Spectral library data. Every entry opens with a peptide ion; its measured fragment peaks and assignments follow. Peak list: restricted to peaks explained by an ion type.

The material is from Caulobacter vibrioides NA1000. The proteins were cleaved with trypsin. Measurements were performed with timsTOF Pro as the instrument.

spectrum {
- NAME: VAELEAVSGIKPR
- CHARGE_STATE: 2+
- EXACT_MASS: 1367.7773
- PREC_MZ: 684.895
[272.169,7.3] <y2>
[300.153,20.8] <b3>
[314.169,2.5] <int(AEL)>
[315.168,1.6] <int(AVSG)>
[354.168,1.7] <int(ELE-H2O)>
[372.175,3.1] <int(ELE)>
[383.240,1.4] <y3-NH3>
[385.245,9.3] <a4>
[400.266,11.9] <y3>
[413.240,8.9] <b4>
[414.256,2.7] <y8²⁺>
[443.215,7.2] <int(AELE)>
[470.267,8.4] <y9-NH3²⁺>
[478.778,3.2] <y9²⁺>
[513.350,4.4] <y4>
[514.288,4.4] <a5>
[524.272,5.1] <b5-H2O>
[542.280,7.3] <b5>
[553.340,1.6] <y5-NH3>
[570.370,25.3] <y5>
[585.325,3.6] <a6>
[590.837,5.0] <y11-H2O²⁺>
[595.313,2.8] <b6-H2O>
[613.319,22.3] <b6>
[640.376,3.3] <y6-NH3>
[657.404,78.0] <y6>
[675.891,3.5] <parent-H2O²⁺>
[712.388,4.8] <b7>
[739.450,1.6] <y7-NH3>
[756.471,32.1] <y7>
[827.510,47.9] <y8>
[838.438,1.7] <b9-H2O>
[938.554,1.5] <y9-H2O>
[939.525,3.3] <y9-NH3>
[956.547,36.0] <y9>
[969.516,1.6] <b10>
[1069.638,36.9] <y10>
[1198.682,34.8] <y11>
[1269.714,19.8] <y12>
[1368.786,100.0] <parent>
}
Confidence: high, 99%

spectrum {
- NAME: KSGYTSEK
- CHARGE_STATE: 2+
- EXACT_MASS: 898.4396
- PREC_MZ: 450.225
[258.146,7.1] <y2-H2O>
[290.114,4.9] <int(SGY-H2O)>
[308.126,7.1] <int(SGY)>
[345.181,9.1] <y3-H2O>
[363.191,12.5] <y3>
[409.170,5.9] <int(SGYT)>
[464.235,18.1] <y4>
[537.271,12.0] <b5>
[606.295,5.1] <b6-H2O>
[609.278,6.0] <y5-H2O>
[627.300,9.0] <y5>
[684.318,43.7] <y6>
[771.349,100.0] <y7>
}
Confidence: high, 99%

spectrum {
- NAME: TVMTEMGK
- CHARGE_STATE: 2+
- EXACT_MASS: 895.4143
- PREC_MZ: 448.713
[204.133,9.7] <y2>
[335.174,15.0] <y3>
[446.205,23.1] <y4-H2O>
[464.221,20.2] <y4>
[547.251,8.9] <y5-H2O>
[565.271,7.8] <y5>
[696.304,100.0] <y6>
[795.370,7.4] <y7>
}
Confidence: high, 99%

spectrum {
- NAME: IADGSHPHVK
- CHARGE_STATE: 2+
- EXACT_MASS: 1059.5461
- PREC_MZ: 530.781
[383.238,28.4] <y3>
[399.193,4.6] <b8-H2O²⁺>
[463.271,4.8] <y4-NH3>
[474.240,56.5] <y9²⁺>
[480.292,82.3] <y4>
[521.767,5.2] <parent-H2O²⁺>
[553.273,20.4] <a6>
[581.272,32.3] <b6>
[617.354,6.2] <y5>
[704.377,5.3] <y6>
[761.402,79.2] <y7>
[876.439,100.0] <y8>
[914.454,20.5] <b9>
[929.454,8.5] <y9-H2O>
[947.469,92.2] <y9>
}
Confidence: high, 99%

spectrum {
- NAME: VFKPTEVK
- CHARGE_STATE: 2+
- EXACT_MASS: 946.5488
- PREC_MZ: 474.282
[219.149,4.5] <a2>
[229.136,2.2] <b2-H2O>
[246.181,4.2] <y2>
[247.140,2.2] <b2>
[310.139,8.2] <int(PTE-H2O)>
[328.149,17.6] <int(PTE)>
[351.211,9.2] <y6²⁺>
[357.215,2.4] <y3-H2O>
[375.223,3.5] <y3>
[427.217,12.1] <int(PTEV)>
[476.268,11.1] <y4>
[555.314,12.9] <y5-H2O>
[573.324,100.0] <y5>
[683.412,3.3] <y6-H2O>
[701.418,45.8] <y6>
[702.382,7.6] <b6>
[848.485,17.0] <y7>
[947.554,15.2] <parent>
}
Confidence: high, 99%